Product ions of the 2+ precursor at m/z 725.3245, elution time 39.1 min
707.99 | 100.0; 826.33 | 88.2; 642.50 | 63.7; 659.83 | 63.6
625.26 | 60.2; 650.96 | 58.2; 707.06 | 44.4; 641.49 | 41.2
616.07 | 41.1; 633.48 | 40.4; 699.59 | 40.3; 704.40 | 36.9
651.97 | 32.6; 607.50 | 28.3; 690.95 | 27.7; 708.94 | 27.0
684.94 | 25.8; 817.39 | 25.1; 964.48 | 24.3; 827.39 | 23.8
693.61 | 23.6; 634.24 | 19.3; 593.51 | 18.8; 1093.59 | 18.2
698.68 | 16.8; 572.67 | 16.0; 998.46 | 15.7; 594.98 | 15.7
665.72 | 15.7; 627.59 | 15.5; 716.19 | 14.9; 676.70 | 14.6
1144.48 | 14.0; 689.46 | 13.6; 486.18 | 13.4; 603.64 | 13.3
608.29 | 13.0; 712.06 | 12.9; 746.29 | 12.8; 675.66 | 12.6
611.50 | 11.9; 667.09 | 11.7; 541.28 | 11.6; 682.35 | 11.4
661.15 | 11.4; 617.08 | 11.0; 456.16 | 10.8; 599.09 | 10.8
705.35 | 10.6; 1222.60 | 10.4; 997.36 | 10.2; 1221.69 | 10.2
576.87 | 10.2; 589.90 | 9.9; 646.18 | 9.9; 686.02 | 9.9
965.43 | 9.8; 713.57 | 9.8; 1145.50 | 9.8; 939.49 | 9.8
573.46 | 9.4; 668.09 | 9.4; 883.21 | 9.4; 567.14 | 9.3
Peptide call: NNQEFLHNM[+15.9949]SSI (prob. 50%); alternatively NNQEFLHNM[+15.9949]SSL (prob. 50%)
Mass alone cannot separate the I and L versions.
Ions assigned for the first candidate:
707.99 | 100.0 <n/a>; 826.33 | 88.2 <n/a>; 642.50 | 63.7 <n/a>; 659.83 | 63.6 <n/a>
625.26 | 60.2 <n/a>; 650.96 | 58.2 <n/a>; 707.06 | 44.4 <n/a>; 641.49 | 41.2 <n/a>
616.07 | 41.1 <n/a>; 633.48 | 40.4 <b(5)>; 699.59 | 40.3 <n/a>; 704.40 | 36.9 <y(6)>
651.97 | 32.6 <n/a>; 607.50 | 28.3 <n/a>; 690.95 | 27.7 <n/a>; 708.94 | 27.0 <n/a>
684.94 | 25.8 <n/a>; 817.39 | 25.1 <y(7)>; 964.48 | 24.3 <y(8)>; 827.39 | 23.8 <n/a>
693.61 | 23.6 <n/a>; 634.24 | 19.3 <n/a>; 593.51 | 18.8 <n/a>; 1093.59 | 18.2 <y(9)>
698.68 | 16.8 <n/a>; 572.67 | 16.0 <n/a>; 998.46 | 15.7 <n/a>; 594.98 | 15.7 <n/a>
665.72 | 15.7 <n/a>; 627.59 | 15.5 <n/a>; 716.19 | 14.9 <n/a>; 676.70 | 14.6 <n/a>
1144.48 | 14.0 <b(9)>; 689.46 | 13.6 <n/a>; 486.18 | 13.4 <b(4)>; 603.64 | 13.3 <n/a>
608.29 | 13.0 <n/a>; 712.06 | 12.9 <n/a>; 746.29 | 12.8 <n/a>; 675.66 | 12.6 <n/a>
611.50 | 11.9 <y(10)^2>; 667.09 | 11.7 <n/a>; 541.28 | 11.6 <n/a>; 682.35 | 11.4 <n/a>
661.15 | 11.4 <n/a>; 617.08 | 11.0 <n/a>; 456.16 | 10.8 <n/a>; 599.09 | 10.8 <n/a>
705.35 | 10.6 <y(6)+i>; 1222.60 | 10.4 <n/a>; 997.36 | 10.2 <n/a>; 1221.69 | 10.2 <y(10)>
576.87 | 10.2 <n/a>; 589.90 | 9.9 <n/a>; 646.18 | 9.9 <n/a>; 686.02 | 9.9 <n/a>
965.43 | 9.8 <y(8)+i>; 713.57 | 9.8 <n/a>; 1145.50 | 9.8 <b(9)+i>; 939.49 | 9.8 <n/a>
573.46 | 9.4 <n/a>; 668.09 | 9.4 <n/a>; 883.21 | 9.4 <n/a>; 567.14 | 9.3 <n/a>

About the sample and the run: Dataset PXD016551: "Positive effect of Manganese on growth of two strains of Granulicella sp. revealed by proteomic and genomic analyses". The biological source of the sample is Granulicella sp. Conditions of this sample: strain: 5B5; genome: CP046444; material: cells (cytosolic protein extract); time: day 4 of growth; medium: PSYL5 medium. The sample was digested using trypsin. Which instrument and fragmentation? LTQ Orbitrap Velos and CID. Fragments were measured at unit resolution, so match them within 0.5 m/z.